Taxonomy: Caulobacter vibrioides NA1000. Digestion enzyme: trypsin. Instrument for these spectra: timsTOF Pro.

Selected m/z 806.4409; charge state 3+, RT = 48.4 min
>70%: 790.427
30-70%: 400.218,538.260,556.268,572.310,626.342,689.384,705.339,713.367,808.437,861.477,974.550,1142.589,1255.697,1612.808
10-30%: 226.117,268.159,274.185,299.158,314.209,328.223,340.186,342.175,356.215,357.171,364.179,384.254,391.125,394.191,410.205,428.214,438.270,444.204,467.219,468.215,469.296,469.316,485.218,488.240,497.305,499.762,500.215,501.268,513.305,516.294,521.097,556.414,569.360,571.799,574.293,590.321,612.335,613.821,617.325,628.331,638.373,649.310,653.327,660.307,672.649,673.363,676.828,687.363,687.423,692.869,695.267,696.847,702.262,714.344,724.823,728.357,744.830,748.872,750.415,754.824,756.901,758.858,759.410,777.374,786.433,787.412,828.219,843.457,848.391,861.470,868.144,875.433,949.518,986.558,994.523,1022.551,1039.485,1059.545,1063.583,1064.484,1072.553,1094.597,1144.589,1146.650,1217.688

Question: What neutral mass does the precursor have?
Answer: 2416.301 Da; that is (m/z − 1.00728) times 3.

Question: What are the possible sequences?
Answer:
  SSVTAGALVTANQATALATVQDLSK | fairly high

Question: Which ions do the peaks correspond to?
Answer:
m/z 590.32: y5
m/z 689.38: y6 +V
m/z 790.43: y7 +T
m/z 861.47: y8 +A
m/z 974.55: y9 +L
m/z 1146.65: y11 +TA
m/z 1217.69: y12 +A
m/z 673.36: y13^2 +Q
m/z 986.56: y20^2
m/z 574.29: b7
m/z 687.36: b8 +L
m/z 786.43: b9 +V
m/z 1072.55: b12 +TAN
m/z 572.31: y5-H2O
m/z 843.46: y8-H2O
m/z 756.90: y15-H2O^2
m/z 949.52: y19-NH3^2
m/z 1063.58: y22-H2O^2
m/z 357.17: b4-H2O
m/z 428.21: b5-H2O
m/z 556.27: b7-H2O
m/z 314.21: internal-LVT
m/z 400.22: internal-ATVQ

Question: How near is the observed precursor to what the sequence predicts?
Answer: Theoretical m/z 806.4343; mass error +8.2 ppm.

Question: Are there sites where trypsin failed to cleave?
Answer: Zero missed sites.

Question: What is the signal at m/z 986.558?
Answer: Identity of m/z 986.558: y20^2 - the last 20 residues (GALVTANQATALATVQDLSK), charge 2+.

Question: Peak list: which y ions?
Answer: y5, y6, y7, y8, y9, y11, y12, y13 and y20.